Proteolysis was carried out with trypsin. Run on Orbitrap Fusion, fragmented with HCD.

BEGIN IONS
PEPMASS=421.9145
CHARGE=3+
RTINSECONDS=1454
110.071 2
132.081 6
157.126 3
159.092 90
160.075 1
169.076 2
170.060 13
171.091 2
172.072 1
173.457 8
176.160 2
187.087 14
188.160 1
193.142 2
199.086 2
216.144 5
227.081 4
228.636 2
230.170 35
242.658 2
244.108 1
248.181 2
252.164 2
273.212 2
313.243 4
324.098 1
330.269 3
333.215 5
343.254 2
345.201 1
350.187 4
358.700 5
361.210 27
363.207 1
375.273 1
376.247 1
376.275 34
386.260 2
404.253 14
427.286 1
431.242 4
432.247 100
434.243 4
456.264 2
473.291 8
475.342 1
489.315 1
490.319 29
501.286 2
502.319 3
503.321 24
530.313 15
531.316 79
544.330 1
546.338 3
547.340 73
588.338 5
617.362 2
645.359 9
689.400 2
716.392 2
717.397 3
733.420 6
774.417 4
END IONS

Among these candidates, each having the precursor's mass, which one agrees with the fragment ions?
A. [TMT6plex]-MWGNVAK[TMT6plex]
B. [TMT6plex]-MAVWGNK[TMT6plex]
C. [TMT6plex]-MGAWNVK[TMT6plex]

Answer: B ([TMT6plex]-MAVWGNK[TMT6plex]). Matched b and y ion counts: 2 for A, 9 for B and 3 for C.

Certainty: 99%
Interpreted peaks: [(159.092, "imm(W)"), (172.072, "internal-GN"), (230.170, "intact tag"), (244.108, "internal-WG"), (333.215, "a1"), (358.700, "y4-NH3^2+"), (361.210, "b1"), (376.275, "y1"), (404.253, "a2"), (432.247, "b2"), (473.291, "y2-NH3"), (490.319, "y2"), (503.321, "a3"), (530.313, "y3-NH3"), (531.316, "b3"), (547.340, "y3"), (689.400, "a4"), (716.392, "y4-NH3"), (717.397, "b4"), (733.420, "y4"), (774.417, "b5")]